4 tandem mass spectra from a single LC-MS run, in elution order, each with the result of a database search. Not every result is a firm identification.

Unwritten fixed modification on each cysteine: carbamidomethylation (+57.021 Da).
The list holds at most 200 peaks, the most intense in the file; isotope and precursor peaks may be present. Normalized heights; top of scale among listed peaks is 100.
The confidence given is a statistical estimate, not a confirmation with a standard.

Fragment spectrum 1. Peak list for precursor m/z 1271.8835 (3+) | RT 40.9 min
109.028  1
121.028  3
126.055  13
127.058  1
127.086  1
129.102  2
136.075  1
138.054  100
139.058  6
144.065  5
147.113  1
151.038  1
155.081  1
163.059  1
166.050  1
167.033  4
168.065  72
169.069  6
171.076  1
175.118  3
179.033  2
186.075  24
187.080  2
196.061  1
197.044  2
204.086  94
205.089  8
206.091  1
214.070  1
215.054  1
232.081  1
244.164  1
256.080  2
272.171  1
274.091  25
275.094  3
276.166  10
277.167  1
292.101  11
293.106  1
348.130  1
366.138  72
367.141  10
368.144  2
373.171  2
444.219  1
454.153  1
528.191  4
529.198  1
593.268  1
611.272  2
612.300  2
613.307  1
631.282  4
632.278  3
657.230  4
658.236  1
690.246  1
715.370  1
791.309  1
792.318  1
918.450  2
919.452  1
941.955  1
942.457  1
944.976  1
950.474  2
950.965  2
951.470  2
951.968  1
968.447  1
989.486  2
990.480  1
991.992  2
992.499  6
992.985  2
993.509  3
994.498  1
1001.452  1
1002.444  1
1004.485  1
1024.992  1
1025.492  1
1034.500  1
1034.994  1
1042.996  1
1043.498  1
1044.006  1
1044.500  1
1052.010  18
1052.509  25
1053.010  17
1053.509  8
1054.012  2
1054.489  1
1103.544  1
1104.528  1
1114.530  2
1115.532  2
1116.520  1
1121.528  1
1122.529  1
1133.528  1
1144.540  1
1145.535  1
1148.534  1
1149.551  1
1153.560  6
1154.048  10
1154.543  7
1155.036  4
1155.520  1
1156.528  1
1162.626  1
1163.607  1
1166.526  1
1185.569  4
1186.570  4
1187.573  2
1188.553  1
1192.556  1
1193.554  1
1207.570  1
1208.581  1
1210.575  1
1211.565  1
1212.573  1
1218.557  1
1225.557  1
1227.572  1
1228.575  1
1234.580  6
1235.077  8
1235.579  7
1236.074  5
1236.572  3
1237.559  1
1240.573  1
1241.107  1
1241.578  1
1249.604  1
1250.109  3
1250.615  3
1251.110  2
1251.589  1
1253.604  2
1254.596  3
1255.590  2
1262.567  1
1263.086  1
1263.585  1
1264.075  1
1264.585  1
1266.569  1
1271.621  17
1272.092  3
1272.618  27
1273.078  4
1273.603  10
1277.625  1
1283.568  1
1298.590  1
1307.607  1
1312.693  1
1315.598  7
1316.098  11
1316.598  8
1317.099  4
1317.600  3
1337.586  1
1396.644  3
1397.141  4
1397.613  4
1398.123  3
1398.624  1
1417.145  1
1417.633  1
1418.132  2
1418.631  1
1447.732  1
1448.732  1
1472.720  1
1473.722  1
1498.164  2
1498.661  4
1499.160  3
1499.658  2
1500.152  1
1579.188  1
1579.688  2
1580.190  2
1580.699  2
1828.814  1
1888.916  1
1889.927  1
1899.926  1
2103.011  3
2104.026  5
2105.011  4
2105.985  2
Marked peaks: 138.054 ox HexNAc fragment | 139.058 ox HexNAc fragment isotope | 144.065 ox HexNAc fragment | 168.065 ox HexNAc-2H2O | 169.069 ox HexNAc-2H2O isotope | 175.118 y1 | 186.075 ox HexNAc-H2O | 187.080 ox HexNAc-H2O isotope | 204.086 ox HexNAc | 205.089 ox HexNAc isotope | 206.091 ox HexNAc 2nd isotope | 274.091 ox NeuAc-H2O | 275.094 ox NeuAc-H2O isotope | 276.166 y2 | 277.167 y2 isotope | 292.101 ox NeuAc | 293.106 ox NeuAc isotope | 366.138 ox HexHexNAc | 367.141 ox HexHexNAc isotope | 368.144 ox HexHexNAc 2nd isotope | 528.191 ox Hex2HexNAc | 529.198 ox Hex2HexNAc isotope | 631.282 b5 | 657.230 ox HexHexNAcNeuAc | 658.236 ox HexHexNAcNeuAc isotope | 791.309 b6 | 792.318 b6 isotope | 950.474 Y0++ | 1052.010 Y1++ | 1052.509 Y1++ isotope | 1053.010 Y1++ 2nd isotope | 1053.509 Y1++ 3rd isotope | 1114.530 b9 | 1115.532 b9 isotope | 1153.560 Y2++ | 1185.569 b10 | 1186.570 b10 isotope | 1187.573 b10 2nd isotope | 1234.580 Y3++ | 1235.077 Y3++ isotope | 1235.579 Y3++ 2nd isotope | 1236.074 Y3++ 3rd isotope | 1315.598 Y4++ | 1316.098 Y4++ isotope | 1316.598 Y4++ 2nd isotope | 1317.099 Y4++ 3rd isotope | 2103.011 Y1 | 2104.026 Y1 isotope
Hits:
1. KVCQDCPLLAPLN(HexNAc4Hex5NeuAc1)DTR, probability 0.90
Calculated mass: 3812.6113 Da | Precursor error: +4.6 ppm | Protein match: Alpha-2-HS-glycoprotein (AHSG, P02765) | Residues the ladder does not order: K1-D5, P7-L9, P11-D14

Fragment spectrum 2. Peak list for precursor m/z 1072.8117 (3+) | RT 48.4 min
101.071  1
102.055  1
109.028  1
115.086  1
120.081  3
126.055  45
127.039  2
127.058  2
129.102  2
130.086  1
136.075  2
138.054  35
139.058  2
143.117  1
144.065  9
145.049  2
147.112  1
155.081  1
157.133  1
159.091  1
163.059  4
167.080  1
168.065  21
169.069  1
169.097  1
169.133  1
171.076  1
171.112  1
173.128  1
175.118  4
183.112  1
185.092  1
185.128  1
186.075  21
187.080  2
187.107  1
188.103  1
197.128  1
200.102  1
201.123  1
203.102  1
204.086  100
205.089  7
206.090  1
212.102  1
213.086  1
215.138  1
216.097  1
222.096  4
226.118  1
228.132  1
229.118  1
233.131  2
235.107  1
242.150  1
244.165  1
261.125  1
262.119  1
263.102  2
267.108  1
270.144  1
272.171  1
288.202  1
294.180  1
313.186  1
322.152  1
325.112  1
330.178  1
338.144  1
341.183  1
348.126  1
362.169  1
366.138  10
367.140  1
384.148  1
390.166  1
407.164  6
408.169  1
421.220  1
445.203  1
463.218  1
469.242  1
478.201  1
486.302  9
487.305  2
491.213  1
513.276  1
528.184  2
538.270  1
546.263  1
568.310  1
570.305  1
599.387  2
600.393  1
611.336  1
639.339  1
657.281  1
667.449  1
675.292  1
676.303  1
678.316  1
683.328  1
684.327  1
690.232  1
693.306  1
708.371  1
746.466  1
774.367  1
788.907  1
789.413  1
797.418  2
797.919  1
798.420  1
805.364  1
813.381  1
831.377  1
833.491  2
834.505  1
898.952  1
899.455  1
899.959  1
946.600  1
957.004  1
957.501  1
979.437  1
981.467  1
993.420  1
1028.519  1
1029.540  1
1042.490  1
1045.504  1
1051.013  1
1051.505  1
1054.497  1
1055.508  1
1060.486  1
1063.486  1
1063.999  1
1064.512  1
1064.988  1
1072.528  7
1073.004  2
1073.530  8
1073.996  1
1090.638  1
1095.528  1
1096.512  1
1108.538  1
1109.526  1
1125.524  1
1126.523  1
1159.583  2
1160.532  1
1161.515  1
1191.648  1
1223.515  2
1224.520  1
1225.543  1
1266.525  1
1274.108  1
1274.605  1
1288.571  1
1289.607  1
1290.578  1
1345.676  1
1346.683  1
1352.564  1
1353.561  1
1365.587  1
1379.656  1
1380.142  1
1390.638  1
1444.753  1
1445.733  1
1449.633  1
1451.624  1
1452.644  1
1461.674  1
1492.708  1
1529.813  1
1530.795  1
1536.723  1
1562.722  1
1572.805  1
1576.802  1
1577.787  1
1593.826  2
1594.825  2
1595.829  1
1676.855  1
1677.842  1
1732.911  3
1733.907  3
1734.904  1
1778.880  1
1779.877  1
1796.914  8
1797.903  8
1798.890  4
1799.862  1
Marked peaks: 102.055 Imm-E | 120.081 Imm-F | 138.054 ox HexNAc fragment | 139.058 ox HexNAc fragment isotope | 144.065 ox HexNAc fragment | 168.065 ox HexNAc-2H2O | 169.069 ox HexNAc-2H2O isotope | 173.128 SL-CO internal | 175.118 y1 | 183.112 SL-H2O internal | 186.075 ox HexNAc-H2O | 187.080 ox HexNAc-H2O isotope | 197.128 b2-CH4SO | 201.123 SL internal | 204.086 ox HexNAc | 205.089 ox HexNAc isotope | 206.090 ox HexNAc 2nd isotope | 215.138 TL internal | 233.131 a2 | 235.107 SF internal | 261.125 b2 | 366.138 ox HexHexNAc | 367.140 ox HexHexNAc isotope | 390.166 b3 | 486.302 y4 | 487.305 y4 isotope | 528.184 ox Hex2HexNAc | 599.387 y5 | 600.393 y5 isotope | 746.466 y6 | 797.418 Y0++ | 797.919 Y0++ isotope | 798.420 Y0++ 2nd isotope | 833.491 y7 | 1593.826 Y0 | 1594.825 Y0 isotope | 1595.829 Y0 2nd isotope | 1796.914 Y1 | 1797.903 Y1 isotope
Hits:
1. M(ox)IEN(HexNAc4Hex5)GSLSFLPTLR, probability 0.90
Calculated mass: 3215.4048 Da | Precursor error: +2.6 ppm | Protein match: Biglycan (BGN, P21810) | Residues the ladder does not order: M1-I2, N4-L7, P11-L13

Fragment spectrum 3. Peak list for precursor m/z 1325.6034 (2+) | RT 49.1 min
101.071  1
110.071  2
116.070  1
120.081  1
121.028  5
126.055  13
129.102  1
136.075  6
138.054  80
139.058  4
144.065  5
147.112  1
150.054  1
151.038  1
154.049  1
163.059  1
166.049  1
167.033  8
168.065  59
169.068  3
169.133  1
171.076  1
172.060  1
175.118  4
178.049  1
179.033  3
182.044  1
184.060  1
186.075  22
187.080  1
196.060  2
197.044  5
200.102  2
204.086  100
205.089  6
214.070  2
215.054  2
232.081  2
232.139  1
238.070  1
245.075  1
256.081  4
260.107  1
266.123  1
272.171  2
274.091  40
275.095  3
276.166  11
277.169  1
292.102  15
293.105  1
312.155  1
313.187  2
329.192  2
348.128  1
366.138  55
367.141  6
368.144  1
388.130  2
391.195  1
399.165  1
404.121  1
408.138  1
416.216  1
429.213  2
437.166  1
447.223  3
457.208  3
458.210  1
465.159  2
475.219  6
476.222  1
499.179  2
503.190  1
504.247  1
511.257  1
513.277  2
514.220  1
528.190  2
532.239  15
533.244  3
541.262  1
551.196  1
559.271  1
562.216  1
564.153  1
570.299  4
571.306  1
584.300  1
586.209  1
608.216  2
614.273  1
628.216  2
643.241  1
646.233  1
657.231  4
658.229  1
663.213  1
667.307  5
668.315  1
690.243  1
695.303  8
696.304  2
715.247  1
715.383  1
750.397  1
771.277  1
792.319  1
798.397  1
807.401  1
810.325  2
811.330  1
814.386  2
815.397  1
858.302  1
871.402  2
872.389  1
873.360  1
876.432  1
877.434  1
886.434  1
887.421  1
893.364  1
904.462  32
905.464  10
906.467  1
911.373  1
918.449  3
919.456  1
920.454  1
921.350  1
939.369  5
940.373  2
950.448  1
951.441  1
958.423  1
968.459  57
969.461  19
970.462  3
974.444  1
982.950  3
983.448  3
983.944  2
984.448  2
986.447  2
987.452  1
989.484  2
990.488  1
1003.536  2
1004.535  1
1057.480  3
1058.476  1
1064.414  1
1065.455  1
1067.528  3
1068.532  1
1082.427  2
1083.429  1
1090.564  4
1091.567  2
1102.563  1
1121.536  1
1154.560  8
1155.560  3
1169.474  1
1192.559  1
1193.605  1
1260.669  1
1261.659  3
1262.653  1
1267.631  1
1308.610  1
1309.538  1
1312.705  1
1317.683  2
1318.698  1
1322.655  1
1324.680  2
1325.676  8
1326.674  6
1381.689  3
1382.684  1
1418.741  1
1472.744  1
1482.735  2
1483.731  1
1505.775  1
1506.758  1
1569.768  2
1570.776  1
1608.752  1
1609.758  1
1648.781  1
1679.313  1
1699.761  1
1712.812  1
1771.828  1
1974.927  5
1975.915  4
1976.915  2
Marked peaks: -
Hits: no reliable match

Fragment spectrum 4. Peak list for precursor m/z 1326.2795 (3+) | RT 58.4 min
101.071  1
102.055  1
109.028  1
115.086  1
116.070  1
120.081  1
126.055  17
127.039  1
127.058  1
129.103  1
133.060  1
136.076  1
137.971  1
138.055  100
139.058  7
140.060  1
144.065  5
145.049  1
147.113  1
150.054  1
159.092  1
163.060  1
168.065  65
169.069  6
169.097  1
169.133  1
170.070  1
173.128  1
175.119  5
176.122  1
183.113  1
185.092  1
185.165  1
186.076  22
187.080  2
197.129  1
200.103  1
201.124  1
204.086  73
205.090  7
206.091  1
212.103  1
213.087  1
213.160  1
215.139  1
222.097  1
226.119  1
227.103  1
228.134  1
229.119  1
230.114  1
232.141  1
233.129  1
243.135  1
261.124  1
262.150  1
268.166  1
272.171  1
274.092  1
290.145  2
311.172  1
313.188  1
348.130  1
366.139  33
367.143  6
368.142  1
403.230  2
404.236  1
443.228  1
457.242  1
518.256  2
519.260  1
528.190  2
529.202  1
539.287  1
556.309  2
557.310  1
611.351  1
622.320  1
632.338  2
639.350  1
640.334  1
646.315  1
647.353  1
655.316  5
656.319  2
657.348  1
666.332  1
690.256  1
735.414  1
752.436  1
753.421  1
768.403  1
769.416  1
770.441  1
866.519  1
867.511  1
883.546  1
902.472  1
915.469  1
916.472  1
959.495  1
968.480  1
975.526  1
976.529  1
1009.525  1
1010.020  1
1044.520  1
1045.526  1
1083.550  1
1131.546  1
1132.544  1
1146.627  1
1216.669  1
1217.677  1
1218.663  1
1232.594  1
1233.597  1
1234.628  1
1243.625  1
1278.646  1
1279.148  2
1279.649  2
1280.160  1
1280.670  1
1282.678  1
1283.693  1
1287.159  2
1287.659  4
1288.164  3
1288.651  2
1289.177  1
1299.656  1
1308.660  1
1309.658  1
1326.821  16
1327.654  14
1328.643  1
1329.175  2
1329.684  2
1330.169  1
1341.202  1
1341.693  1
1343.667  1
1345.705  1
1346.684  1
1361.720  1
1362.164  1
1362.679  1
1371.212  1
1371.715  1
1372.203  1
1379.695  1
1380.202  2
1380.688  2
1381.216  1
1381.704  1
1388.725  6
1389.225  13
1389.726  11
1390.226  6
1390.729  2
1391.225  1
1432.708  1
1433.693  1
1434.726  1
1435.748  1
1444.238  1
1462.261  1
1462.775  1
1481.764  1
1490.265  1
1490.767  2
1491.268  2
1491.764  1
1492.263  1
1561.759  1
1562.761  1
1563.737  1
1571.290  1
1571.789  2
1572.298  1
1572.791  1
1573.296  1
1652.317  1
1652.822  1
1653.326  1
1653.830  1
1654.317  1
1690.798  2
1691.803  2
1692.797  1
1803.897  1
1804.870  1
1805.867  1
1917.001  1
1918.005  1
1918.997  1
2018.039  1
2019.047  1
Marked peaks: -
Hits: unidentified

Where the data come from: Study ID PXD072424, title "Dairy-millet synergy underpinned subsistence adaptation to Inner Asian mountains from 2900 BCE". Biological source: Homo sapiens. Palaeoproteomic analysis of archaeological human dental calculus from a long-used mountain cemetery, spanning about 3000 BCE to 1400 CE. It traces dairy consumption, including the milk species, over time alongside isotope evidence for millet consumption. Each run is calculus from one individual, with one individual injected twice. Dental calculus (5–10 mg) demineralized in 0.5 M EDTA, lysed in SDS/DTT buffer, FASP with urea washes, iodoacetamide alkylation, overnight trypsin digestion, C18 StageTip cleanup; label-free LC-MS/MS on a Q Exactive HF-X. Experimental condition: material: dental calculus; extract: EDTA demineralization, FASP tryptic digest. enzyme=trypsin.